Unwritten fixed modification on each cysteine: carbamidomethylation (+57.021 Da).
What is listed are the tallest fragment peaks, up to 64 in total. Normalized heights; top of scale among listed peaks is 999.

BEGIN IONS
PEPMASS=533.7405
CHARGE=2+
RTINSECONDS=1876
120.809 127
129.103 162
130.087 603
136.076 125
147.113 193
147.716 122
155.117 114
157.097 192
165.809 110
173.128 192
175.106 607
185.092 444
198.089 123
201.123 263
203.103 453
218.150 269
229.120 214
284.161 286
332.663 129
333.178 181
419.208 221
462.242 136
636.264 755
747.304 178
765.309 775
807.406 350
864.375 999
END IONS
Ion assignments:
129.103  y1-H2O
130.087  y1-NH3
147.113  y1
175.106  a2
185.092  b2-H2O
201.123  y2-NH3
203.103  b2
218.150  y2
229.120  int(VE)
284.161  b3-H2O
333.178  y3
636.264  y6
747.304  y7-H2O
765.309  y7
864.375  y8
Best match: TTVEGMDDAK
P(correct): 99%
Close rivals: none close
PTMs: none | Precursor mass error: +1.5 ppm | Intensity explained: 77% | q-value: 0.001 | Precursor neutral mass: 1065.466 Da

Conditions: Organisms in this study: Ramazzottius varieornatus and Hypsibius exemplaris. Recorded for this sample: material: storage cells; treatment: starved 48 h. Protease: trypsin. Spectra were acquired by HCD fragmentation; the instrument was Orbitrap Exploris 480.